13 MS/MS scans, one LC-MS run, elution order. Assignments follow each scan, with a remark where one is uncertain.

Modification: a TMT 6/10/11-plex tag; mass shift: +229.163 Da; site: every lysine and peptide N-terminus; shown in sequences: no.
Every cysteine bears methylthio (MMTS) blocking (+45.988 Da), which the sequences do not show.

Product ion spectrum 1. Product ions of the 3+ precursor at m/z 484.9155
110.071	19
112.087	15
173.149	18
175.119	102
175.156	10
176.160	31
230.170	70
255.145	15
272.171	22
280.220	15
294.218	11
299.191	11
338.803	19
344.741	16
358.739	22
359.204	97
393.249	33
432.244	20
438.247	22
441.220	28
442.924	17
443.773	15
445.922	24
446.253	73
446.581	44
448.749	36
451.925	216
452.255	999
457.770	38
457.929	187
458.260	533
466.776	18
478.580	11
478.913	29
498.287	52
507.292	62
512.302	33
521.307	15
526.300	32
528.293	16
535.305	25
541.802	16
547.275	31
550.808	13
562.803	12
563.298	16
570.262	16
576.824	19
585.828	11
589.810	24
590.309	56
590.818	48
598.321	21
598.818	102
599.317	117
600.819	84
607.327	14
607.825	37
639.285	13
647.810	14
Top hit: S[+79.9663]SHKDSPR via the M+1 peak (50%); alternatively something else (50%)
Labelled peaks: y1 (175.12), y2 (272.17), y3 (359.20), y7²⁺ (528.29), b5²⁺ (547.28), y2-NH3 (255.15), b5-H3PO4²⁺ (498.29), b6-H3PO4²⁺ (541.80), precursor-H3PO4³⁺ (451.93), precursor-H2O³⁺ (478.58), precursor-NH3³⁺ (478.91), imm. H (110.07), imm. R-NH3 (112.09), tag ion (230.17), precursor-H3PO4³⁺ 13C (452.26)

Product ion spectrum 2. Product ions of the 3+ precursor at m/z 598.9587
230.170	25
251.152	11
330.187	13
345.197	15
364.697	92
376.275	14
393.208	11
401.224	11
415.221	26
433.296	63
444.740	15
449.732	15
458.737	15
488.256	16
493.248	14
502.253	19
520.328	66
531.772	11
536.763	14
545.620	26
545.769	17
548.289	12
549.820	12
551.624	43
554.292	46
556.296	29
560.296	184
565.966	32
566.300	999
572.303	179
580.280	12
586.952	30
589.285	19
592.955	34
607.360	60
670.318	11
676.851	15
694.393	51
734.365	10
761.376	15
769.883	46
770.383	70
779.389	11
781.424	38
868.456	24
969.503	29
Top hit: N[+0.9840]RTGS[+79.9663]TSSSSSGK (90%)
Labelled peaks: y1 (376.28), y2 (433.30), y3 (520.33), y4 (607.36), y5 (694.39), y6 (781.42), y7 (868.46), y8 (969.50), b1 (345.20), b2²⁺ (251.15), b4²⁺ (330.19), y12-H3PO4²⁺ (676.85), b5-H3PO4²⁺ (364.70), b6-H3PO4²⁺ (415.22), b7-H3PO4²⁺ (458.74), b8-H3PO4²⁺ (502.25), b9-H3PO4²⁺ (545.77), b10-H3PO4²⁺ (589.29), precursor-H3PO4³⁺ (566.30), precursor-H2O³⁺ (592.96), tag ion (230.17)

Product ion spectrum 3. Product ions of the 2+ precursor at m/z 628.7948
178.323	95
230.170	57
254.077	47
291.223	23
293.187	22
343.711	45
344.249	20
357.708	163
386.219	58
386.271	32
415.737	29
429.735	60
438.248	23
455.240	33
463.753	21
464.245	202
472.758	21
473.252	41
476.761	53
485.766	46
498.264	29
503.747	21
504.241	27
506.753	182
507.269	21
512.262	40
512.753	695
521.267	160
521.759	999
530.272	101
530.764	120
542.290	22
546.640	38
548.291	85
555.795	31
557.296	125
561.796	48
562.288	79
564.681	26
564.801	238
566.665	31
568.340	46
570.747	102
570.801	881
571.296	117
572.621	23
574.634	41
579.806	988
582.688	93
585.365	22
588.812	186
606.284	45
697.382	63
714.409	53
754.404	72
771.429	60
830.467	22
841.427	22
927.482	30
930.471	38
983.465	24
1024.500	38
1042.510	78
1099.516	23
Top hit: RAGAEGSS[+79.9663]NV (95%); alternatively RAGAEGS[+79.9663]SNV (5%)
The site of the modification is ambiguous.
Labelled peaks (first sequence): b1 (386.27), b4 (585.37), b5 (714.41), b5²⁺ (357.71), b6 (771.43), b6²⁺ (386.22), b7²⁺ (429.74), b4-NH3 (568.34), b5-NH3 (697.38), b6-NH3 (754.40), b8-H3PO4 (927.48), b8-H3PO4²⁺ (464.25), b9-H3PO4²⁺ (521.27), precursor-H3PO4²⁺ (579.81), tag ion (230.17)

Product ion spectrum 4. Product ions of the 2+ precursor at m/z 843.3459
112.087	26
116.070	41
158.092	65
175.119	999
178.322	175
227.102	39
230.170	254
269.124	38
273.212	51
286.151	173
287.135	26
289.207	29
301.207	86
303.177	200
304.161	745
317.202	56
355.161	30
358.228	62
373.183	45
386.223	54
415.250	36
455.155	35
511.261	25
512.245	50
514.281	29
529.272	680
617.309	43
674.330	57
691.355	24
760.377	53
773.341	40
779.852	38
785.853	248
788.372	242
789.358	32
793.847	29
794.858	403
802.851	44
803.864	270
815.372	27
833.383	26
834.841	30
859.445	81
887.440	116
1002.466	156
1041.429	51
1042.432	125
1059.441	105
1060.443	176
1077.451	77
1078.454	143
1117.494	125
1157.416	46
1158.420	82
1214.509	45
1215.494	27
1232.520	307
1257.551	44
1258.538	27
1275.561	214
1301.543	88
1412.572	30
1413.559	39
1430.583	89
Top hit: SS[+79.9663]QEGDEDPEQR (95%)
Labelled peaks: y1 (175.12), y2 (303.18), y4 (529.27), y6 (773.34), b1 (317.20), b8 (1157.42), y1-NH3 (158.09), y2-NH3 (286.15), y4-H2O (511.26), y4-NH3 (512.25), b2-H3PO4 (386.22), b3-H3PO4 (514.28), b6-H3PO4 (815.37), b8-H3PO4 (1059.44), a1 (289.21), internal-PEQ (355.16), imm. R-NH3 (112.09), tag ion (230.17)

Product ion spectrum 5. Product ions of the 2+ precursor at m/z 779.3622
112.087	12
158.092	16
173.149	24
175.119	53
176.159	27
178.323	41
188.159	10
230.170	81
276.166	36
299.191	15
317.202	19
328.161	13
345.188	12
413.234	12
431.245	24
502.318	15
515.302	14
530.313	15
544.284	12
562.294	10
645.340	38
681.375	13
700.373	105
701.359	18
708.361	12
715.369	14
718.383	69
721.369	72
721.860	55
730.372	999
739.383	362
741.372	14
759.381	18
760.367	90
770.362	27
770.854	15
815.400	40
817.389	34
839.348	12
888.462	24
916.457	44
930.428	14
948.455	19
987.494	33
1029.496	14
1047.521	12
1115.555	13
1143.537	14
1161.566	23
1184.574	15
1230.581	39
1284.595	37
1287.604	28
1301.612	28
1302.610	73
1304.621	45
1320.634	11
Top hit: S[+79.9663]NVNDGVAQSTR via the M+1 peak (60%); alternatively SNVNDGVAQS[+79.9663]TR via the M+1 peak (25%)
The site of the modification is ambiguous.
Labelled peaks (first sequence): y1 (175.12), y2 (276.17), y5 (562.29), y7 (718.38), b5 (839.35), y1-NH3 (158.09), y3-H2O (345.19), y5-H2O (544.28), y7-H2O (700.37), y7-NH3 (701.36), y8-H2O (815.40), y9-NH3 (930.43), y10-NH3 (1029.50), y11-NH3 (1143.54), b2-H3PO4 (413.23), b5-H3PO4 (741.37), imm. R-NH3 (112.09), tag ion (230.17)

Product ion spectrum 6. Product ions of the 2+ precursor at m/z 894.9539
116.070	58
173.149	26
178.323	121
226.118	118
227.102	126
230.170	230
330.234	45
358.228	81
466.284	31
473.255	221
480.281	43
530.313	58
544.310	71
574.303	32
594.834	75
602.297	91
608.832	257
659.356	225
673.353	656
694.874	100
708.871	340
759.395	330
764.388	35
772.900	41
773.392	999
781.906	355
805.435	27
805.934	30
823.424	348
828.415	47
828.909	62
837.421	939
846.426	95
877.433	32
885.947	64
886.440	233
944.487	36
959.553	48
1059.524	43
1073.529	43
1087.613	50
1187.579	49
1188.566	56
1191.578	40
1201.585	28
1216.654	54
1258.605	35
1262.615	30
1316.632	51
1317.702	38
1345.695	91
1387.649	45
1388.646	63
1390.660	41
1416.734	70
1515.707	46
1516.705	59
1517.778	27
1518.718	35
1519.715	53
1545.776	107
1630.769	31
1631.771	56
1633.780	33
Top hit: QN[+0.9840]EKQEEAEQP (98%)
Labelled peaks: y1 (116.07), b1 (358.23), b2 (473.26), b3 (602.30), b4 (959.55), b5 (1087.61), b5²⁺ (544.31), b6 (1216.65), b6²⁺ (608.83), b7 (1345.70), b7²⁺ (673.35), b8 (1416.73), b8²⁺ (708.87), b9 (1545.78), b9²⁺ (773.39), b10²⁺ (837.42), y2-H2O (226.12), y2-NH3 (227.10), b9-H2O²⁺ (764.39), b10-H2O²⁺ (828.42), b10-NH3²⁺ (828.91), a1 (330.23), a3 (574.30), a7 (1317.70), a9 (1517.78), precursor-H2O²⁺ (885.95), precursor-NH3²⁺ (886.44), tag ion (230.17)

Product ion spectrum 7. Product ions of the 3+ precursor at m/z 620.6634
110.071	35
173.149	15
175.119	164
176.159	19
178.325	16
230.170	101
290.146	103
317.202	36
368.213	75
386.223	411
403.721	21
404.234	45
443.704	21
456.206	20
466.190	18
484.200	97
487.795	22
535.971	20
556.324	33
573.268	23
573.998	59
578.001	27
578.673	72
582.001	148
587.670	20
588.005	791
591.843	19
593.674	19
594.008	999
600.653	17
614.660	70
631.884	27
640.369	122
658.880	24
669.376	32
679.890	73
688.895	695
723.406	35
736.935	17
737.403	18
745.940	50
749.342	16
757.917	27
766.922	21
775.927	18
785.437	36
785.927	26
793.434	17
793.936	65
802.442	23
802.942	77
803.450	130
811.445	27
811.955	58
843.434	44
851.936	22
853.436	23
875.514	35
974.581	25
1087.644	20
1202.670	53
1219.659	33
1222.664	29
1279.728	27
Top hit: SS[+79.9663]PPAHVKVEDR (99%)
Labelled peaks: y1 (175.12), y2 (290.15), y5 (875.51), y6 (974.58), y6²⁺ (487.80), y7²⁺ (556.32), y8²⁺ (591.84), y9 (1279.73), y9²⁺ (640.37), y10²⁺ (688.90), b1 (317.20), b2 (484.20), b5 (749.34), b6²⁺ (443.70), b10²⁺ (785.93), b11²⁺ (843.43), y10-H2O²⁺ (679.89), y11-H3PO4²⁺ (723.41), b2-H3PO4 (386.22), b2-H2O (466.19), b10-H3PO4²⁺ (736.94), a2 (456.21), precursor-H3PO4³⁺ (588.01), precursor-H2O³⁺ (614.66), imm. H (110.07), tag ion (230.17)

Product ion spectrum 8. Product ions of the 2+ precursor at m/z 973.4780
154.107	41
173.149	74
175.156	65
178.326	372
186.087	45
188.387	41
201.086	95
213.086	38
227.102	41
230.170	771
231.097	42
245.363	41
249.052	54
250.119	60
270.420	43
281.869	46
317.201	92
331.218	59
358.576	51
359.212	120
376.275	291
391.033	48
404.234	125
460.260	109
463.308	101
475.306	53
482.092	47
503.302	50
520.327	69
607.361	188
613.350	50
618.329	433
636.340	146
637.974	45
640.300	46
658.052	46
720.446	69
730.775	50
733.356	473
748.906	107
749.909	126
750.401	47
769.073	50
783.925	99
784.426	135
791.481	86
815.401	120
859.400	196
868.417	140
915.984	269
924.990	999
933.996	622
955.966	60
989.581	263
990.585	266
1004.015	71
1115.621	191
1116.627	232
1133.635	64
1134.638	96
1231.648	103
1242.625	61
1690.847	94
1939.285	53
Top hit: SSVDN[+0.9840]GS[+79.9663]PTALSGSK (90%)
Labelled peaks: y1 (376.28), y2 (463.31), y3 (520.33), y4 (607.36), y5 (720.45), y6 (791.48), y8 (989.58), b1 (317.20), b2 (404.23), b3 (503.30), b4 (618.33), b5 (733.36), y10-H3PO4 (1115.62), b7-H3PO4 (859.40), a3 (475.31), tag ion (230.17), y8 13C (990.59), y10-H3PO4 13C (1116.63)

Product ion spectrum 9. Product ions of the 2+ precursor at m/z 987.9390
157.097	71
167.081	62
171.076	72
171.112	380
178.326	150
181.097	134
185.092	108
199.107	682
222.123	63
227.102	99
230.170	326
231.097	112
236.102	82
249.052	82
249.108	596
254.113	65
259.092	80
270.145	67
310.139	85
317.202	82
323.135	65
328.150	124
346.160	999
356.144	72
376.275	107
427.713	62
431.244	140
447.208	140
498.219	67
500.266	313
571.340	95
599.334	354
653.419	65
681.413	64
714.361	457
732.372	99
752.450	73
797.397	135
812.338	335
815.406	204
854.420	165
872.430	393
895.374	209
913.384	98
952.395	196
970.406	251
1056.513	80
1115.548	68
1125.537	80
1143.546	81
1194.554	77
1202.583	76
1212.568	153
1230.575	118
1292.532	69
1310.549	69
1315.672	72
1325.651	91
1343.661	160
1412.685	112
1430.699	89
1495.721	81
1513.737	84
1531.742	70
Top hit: SNS[+79.9663]VDTGPSSSLSTPTE (99%)
Labelled peaks: y2 (249.11), y3 (346.16), y4 (447.21), b1 (317.20), b2 (431.24), b5 (812.34), b6 (913.38), b7 (970.41), y2-H2O (231.10), y3-H2O (328.15), b3-H3PO4 (500.27), b4-H3PO4 (599.33), b5-H3PO4 (714.36), b6-H3PO4 (815.41), b6-H2O (895.37), b7-H3PO4 (872.43), b7-H2O (952.40), b9-H3PO4 (1056.51), b10-H3PO4 (1143.55), b11-H3PO4 (1230.58), b11-H2O (1310.55), b12-H3PO4 (1343.66), b13-H3PO4 (1430.70), b14-H3PO4 (1531.74), internal-PS-CO (157.10), internal-PS-H2O (167.08), internal-TP-CO (171.11), internal-TP-H2O (181.10), internal-PS (185.09), internal-TP (199.11), tag ion (230.17)

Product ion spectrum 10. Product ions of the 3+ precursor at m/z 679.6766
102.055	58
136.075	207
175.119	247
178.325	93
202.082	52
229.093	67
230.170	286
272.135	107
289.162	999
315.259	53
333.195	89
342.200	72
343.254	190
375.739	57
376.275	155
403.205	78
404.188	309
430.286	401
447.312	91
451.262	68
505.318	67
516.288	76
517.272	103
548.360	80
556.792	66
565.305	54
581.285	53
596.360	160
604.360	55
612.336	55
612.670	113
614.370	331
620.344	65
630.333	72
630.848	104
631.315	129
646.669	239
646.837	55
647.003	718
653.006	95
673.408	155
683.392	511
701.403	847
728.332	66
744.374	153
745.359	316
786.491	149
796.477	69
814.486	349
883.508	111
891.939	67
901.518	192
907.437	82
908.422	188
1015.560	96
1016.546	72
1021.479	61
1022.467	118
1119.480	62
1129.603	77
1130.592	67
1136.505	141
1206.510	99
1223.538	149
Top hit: ISPSSLSNNYNNIN[+0.9840]NR (90%); alternatively ISPSSLSNNYNN[+0.9840]INNR (5%)
The site of the modification is ambiguous.
Labelled peaks (first sequence): y1 (175.12), y2 (289.16), y3 (404.19), y4 (517.27), y5 (631.32), y6 (745.36), y7 (908.42), y8 (1022.47), y9 (1136.51), y10 (1223.54), b1 (343.25), b2 (430.29), b4 (614.37), b5 (701.40), b6 (814.49), b7 (901.52), b8 (1015.56), b9 (1129.60), y2-NH3 (272.14), y6-NH3 (728.33), y9-NH3 (1119.48), y10-NH3 (1206.51), b4-H2O (596.36), b5-H2O (683.39), b6-H2O (796.48), b7-H2O (883.51), a1 (315.26), a5 (673.41), a6 (786.49), internal-SN (202.08), internal-NN (229.09), imm. Y (136.08), tag ion (230.17)

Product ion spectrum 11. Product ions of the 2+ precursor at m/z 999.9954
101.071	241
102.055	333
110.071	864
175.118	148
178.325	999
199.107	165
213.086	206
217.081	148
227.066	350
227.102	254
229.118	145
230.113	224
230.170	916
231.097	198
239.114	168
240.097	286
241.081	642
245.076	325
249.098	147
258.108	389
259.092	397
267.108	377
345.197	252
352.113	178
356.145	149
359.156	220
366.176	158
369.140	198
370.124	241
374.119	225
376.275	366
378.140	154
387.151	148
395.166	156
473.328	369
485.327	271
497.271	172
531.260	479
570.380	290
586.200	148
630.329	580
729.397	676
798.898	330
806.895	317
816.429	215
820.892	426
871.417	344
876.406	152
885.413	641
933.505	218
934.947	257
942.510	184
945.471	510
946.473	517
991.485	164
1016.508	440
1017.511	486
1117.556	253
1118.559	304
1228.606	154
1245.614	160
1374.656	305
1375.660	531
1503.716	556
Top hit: DGEVVSEATQQ[+0.9840]QHEVL (90%)
Labelled peaks: y4 (497.27), b1 (345.20), b3 (531.26), b4 (630.33), b5 (729.40), b6 (816.43), b7 (945.47), b8 (1016.51), b9 (1117.56), b10 (1245.61), b11 (1374.66), b14-NH3²⁺ (876.41), precursor-NH3²⁺ (991.49), internal-TQQ[+0.9840] (359.16), internal-HEV (366.18), internal-Q[+0.9840]QH (395.17), imm. Q (101.07), imm. E (102.06), imm. H (110.07), tag ion (230.17), b7 13C (946.47), b8 13C (1017.51), b9 13C (1118.56)

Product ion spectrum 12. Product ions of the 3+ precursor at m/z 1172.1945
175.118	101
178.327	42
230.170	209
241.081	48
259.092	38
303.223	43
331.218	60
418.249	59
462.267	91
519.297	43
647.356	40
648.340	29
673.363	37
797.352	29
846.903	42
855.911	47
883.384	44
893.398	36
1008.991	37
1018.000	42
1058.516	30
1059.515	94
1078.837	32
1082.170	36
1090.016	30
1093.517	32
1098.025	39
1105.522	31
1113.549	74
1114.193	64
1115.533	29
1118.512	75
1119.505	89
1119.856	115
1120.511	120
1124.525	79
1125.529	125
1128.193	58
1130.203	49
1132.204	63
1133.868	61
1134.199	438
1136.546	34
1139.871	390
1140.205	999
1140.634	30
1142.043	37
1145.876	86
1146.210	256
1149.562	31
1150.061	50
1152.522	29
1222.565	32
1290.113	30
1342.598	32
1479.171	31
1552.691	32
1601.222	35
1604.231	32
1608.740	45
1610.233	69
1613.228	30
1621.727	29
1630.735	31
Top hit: TSTQCSPLES[+79.9663]TGTRPPRPGSPQ[+0.9840]ACPNSSLR (65%); alternatively TSTQCSPLESTGTRPPRPGS[+79.9663]PQACPNSSLR via the M+1 peak (10%); alternatively TSTQCSPLES[+79.9663]TGTRPPRPGSPQACPNSSLR via the M+1 peak (5%); alternatively something else (20%)
Labelled peaks (first sequence): y1 (175.12), y4 (462.27), y6 (673.36), y8 (893.40), y16²⁺ (855.91), b1 (331.22), b2 (418.25), b3 (519.30), b4 (647.36), b6 (883.38), b8 (1093.52), b9 (1222.57), y13-H2O (1342.60), y16-H2O²⁺ (846.90), y21-H3PO4²⁺ (1098.03), b20-H3PO4²⁺ (1149.56), a1 (303.22), tag ion (230.17), b20-H3PO4²⁺ 13C (1150.06)

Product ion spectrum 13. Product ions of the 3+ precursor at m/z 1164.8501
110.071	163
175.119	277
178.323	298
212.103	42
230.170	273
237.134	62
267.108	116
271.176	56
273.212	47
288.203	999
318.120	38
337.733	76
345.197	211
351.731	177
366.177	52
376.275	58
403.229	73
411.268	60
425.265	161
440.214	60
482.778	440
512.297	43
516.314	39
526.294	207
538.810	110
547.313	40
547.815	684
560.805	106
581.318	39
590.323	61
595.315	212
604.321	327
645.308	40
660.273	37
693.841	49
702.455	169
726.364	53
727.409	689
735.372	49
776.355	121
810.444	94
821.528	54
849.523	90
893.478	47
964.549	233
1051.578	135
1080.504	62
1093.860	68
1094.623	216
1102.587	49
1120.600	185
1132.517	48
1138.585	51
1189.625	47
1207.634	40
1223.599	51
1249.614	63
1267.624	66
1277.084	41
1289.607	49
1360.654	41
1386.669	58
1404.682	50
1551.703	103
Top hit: DKFDSCSFDLEVHES[+79.9663]TGTT[+79.9663]PNIDIR via the M+2 peak (35%); alternatively DKFDSCSFDLEVHESTGT[+79.9663]T[+79.9663]PNIDIR via the M+2 peak (20%); alternatively DKFDSCSFDLEVHEST[+79.9663]GTT[+79.9663]PNIDIR via the M+2 peak (15%); alternatively DKFDSCS[+79.9663]FDLEVHESTGTT[+79.9663]PNIDIR via the M+2 peak (15%); alternatively something else (15%)
The site of the modification is ambiguous.
Labelled peaks (first sequence): y1 (175.12), y2 (288.20), y3 (403.23), y4 (516.31), y6 (727.41), b1 (345.20), b2 (702.46), b2²⁺ (351.73), b3 (849.52), b3²⁺ (425.27), b4 (964.55), b4²⁺ (482.78), b5 (1051.58), b5²⁺ (526.29), y2-NH3 (271.18), y7-H3PO4 (810.44), a3 (821.53), internal-PN (212.10), internal-VH (237.13), internal-HE (267.11), internal-EVH (366.18), internal-PNID (440.21), imm. H (110.07), tag ion (230.17)

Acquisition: Source organism: Mus musculus. Recorded for this sample: strain: C57BL/6J; material: quadriceps muscle; extract: TiO2 phosphopeptide enrichment (acetyl-lysine flow-through); sex: female; mixed groups: young, aged, aged + Corylin, pooled reference. For digestion, trypsin was used. Which instrument? Orbitrap Fusion Lumos.